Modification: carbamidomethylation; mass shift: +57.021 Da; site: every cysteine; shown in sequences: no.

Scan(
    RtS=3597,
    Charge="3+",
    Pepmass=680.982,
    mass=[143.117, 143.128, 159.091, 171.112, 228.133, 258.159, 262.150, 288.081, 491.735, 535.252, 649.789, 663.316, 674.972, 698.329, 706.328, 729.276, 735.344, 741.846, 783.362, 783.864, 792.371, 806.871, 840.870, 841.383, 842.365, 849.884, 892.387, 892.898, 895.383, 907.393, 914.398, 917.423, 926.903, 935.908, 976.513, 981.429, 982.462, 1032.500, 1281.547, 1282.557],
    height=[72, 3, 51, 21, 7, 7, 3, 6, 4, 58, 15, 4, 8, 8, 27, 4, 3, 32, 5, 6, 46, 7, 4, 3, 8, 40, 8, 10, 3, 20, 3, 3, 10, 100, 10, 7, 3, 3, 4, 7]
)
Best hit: GLGDDTALNDARLFCCRS
Certainty: 0.99
Modifications: only the fixed ones | Elemental formula: C82H133N27O30S2 | Monoisotopic mass: 2039.9153 Da | Intensity explained: 77% | Cleavages seen: 11 of 17 | Organism: Homo sapiens | Neutral mass: 2039.924 Da | Stretches of unproven order: G1-L2, N9-D10, A11-R12, F14-C16, R17-S18
Fragment assignments:
262.15	y2 +RS
729.28	y5 +FCC
842.37	y6 +L
535.25	y8++ +AR
649.79	y10++ +ND
706.33	y11++ +L
741.85	y12++ +A
792.37	y13++ +T
849.88	y14++ +D
907.39	y15++ +D
935.91	y16++ +G
171.11	b2 +GL
228.13	b3 +G
981.43	y7-NH3
1281.55	y10-NH3
783.36	y13-H2O++
783.86	y13-NH3++
926.90	y16-H2O++
143.12	a2
674.97	parent-H2O+++
288.08	int. GDD

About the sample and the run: Sample species: Homo sapiens. Conditions of this sample: material: urine; method: MStern blot, Q Exactive, 75 min gradient, DDA. Fragmented using HCD.